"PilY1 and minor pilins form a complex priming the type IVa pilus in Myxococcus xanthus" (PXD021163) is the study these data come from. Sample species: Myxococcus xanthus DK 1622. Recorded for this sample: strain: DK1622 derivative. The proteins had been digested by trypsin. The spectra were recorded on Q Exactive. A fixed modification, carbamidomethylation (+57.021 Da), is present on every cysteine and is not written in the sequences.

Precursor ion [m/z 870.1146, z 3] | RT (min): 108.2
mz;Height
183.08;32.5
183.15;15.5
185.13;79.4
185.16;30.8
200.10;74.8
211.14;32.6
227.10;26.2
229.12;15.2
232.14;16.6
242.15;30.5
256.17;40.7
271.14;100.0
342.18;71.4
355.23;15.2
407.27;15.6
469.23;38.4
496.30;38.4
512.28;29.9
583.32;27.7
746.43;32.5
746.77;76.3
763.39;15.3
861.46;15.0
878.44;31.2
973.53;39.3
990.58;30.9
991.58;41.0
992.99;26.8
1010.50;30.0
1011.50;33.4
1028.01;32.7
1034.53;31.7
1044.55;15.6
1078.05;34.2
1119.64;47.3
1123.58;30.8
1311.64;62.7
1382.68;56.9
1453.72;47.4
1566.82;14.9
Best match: AQAAIVAASAGMLAAGMLNHDLNLER
Reliability: 90%
Modified residues: none; Theoretical neutral mass: 2607.3261 Da; Precursor error: -1.6 ppm; Matched intensity: 48%; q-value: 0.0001; Protein: Pyridine nucleotide-disulphide oxidoreductase domain protein (MXAN_0444, Q1DF59); Residues: 314-339; Organism: Myxococcus xanthus; Residues the ladder does not order: A1-Q2, I5-V6, A7-M12, G16-M17, N19-R26
Assignments: 271.14 = b3, 200.10 = b2, 342.18 = b4, 1311.64 = y11, 1382.68 = y12, 1453.72 = y13, 256.17 = internal AAI, 1011.50 = y8 13C, 1028.01 = y20^2, 183.08 = b2-NH3, 878.44 = y7-H2O, 1123.58 = y9, 242.15 = internal VAA, 1010.50 = y8, 355.23 = internal AAIV, 1566.82 = y14